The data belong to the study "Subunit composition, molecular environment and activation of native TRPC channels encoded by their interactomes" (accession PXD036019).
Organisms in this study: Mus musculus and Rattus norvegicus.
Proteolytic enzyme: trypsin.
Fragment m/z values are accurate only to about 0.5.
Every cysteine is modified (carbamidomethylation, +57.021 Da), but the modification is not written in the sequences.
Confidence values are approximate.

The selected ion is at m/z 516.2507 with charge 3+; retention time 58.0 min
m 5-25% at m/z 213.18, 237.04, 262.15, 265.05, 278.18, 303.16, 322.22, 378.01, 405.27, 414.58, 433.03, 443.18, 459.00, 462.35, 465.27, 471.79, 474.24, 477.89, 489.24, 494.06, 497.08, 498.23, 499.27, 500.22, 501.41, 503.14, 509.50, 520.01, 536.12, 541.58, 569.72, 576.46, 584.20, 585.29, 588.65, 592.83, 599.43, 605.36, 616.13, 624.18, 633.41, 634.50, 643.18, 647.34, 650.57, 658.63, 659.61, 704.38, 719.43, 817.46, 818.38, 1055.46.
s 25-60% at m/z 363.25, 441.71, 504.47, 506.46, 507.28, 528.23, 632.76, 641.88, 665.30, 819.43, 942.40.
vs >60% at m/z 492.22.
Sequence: TYLSAEYNLETSR
Match confidence: high, 99%
Modified residues: none
Elemental formula: C67H103N17O25
Monoisotopic mass: 1545.7311 Da
Share of listed intensity explained: 53%
Bond coverage: 9 of 12
Order taken from the database: T1-Y2, L3-S4, S12-R13
Explained peaks:
262.15 → y2 +SR
363.25 → y3 +T
492.22 → y4 +E
605.36 → y5 +L
303.16 → y5^2
719.43 → y6 +N
441.71 → y7^2 +Y
506.46 → y8^2 +E
641.88 → y11^2 +LSA
265.05 → b2 +TY
465.27 → b4 +LS
536.12 → b5 +A
665.30 → b6 +E
414.58 → b7^2 +Y
942.40 → b8 +N
471.79 → b8^2
1055.46 → b9 +L
528.23 → b9^2
592.83 → b10^2 +E
643.18 → b11^2 +T
474.24 → y4-18
576.46 → y10-18^2
647.34 → b6-18
237.04 → a2